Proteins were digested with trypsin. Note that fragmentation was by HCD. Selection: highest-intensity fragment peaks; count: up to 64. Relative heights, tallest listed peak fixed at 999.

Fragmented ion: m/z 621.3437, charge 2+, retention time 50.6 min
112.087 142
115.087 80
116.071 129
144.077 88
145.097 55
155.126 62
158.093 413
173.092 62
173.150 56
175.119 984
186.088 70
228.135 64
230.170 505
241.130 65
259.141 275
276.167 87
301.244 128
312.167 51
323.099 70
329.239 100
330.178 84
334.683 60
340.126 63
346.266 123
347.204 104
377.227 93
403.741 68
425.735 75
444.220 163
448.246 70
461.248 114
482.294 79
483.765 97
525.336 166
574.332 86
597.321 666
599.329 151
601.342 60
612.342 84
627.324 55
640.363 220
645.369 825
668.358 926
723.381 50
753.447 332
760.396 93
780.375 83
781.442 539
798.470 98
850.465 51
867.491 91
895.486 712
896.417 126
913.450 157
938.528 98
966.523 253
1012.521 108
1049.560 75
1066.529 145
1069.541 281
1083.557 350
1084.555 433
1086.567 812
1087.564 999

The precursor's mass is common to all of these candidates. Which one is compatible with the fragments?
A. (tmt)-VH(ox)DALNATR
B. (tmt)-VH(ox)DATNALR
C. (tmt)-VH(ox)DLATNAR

It is A, (tmt)-VH(ox)DALNATR. Matched fragment ions of the b and y series: 18 for A, 10 for B and 9 for C.

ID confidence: high
Assigned peaks: {"175.119": "y1", "276.167": "y2", "347.204": "y3", "461.248": "y4", "574.332": "y5", "645.369": "y6", "760.396": "y7", "913.450": "y8", "329.239": "b1", "482.294": "b2", "597.321": "b3", "668.358": "b4", "334.683": "b4^2", "781.442": "b5", "895.486": "b6", "448.246": "b6^2", "966.523": "b7", "483.765": "b7^2", "158.093": "y1-NH3", "259.141": "y2-NH3", "330.178": "y3-NH3", "444.220": "y4-NH3", "896.417": "y8-NH3", "1049.560": "b8-H2O", "301.244": "a1", "640.363": "a4", "753.447": "a5", "867.491": "a6", "938.528": "a7", "612.342": "precursor-H2O^2", "145.097": "internal AT-CO", "173.092": "internal AT", "186.088": "internal NA", "228.135": "internal LN", "340.126": "internal H(ox)DA", "112.087": "imm. R-NH3", "230.170": "whole tag"}